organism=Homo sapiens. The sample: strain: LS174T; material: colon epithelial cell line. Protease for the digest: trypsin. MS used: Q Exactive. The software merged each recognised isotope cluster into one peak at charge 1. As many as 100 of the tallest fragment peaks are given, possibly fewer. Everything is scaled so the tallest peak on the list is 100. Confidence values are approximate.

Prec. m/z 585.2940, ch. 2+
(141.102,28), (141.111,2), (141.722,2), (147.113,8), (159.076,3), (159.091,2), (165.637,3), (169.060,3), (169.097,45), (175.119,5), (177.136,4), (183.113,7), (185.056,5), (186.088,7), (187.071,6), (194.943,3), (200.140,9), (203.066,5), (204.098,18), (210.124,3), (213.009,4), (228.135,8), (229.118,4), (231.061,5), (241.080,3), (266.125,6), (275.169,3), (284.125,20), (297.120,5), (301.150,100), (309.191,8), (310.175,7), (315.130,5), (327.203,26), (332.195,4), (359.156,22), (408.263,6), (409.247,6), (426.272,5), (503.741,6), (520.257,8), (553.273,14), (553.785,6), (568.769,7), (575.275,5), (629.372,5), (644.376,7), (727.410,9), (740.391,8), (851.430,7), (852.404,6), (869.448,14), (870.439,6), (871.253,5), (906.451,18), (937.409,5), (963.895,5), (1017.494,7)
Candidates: {"QVVVEGQEPAN": "confident"}
Mods: none; Share of listed intensity explained: 60%; From protein: Villin-1 (VIL1, P09327); Neutral mass: 1168.573 Da; Termini: one end was not made by the enzyme
Assignments:
internal PA-CO	141.102
internal PA	169.097
y2-H2O	186.088
y2-NH3	187.071
a2	200.140
y2	204.098
b2-H2O	210.124
b2	228.135
internal VE	229.118
y3-NH3	284.125
internal EGQ-H2O	297.120
y3	301.150
b3-H2O	309.191
b3-NH3	310.175
internal EGQ	315.130
b3	327.203
b4-H2O	408.263
b4-NH3	409.247
b4	426.272
b7	740.391
b8-H2O	851.430
b8-NH3	852.404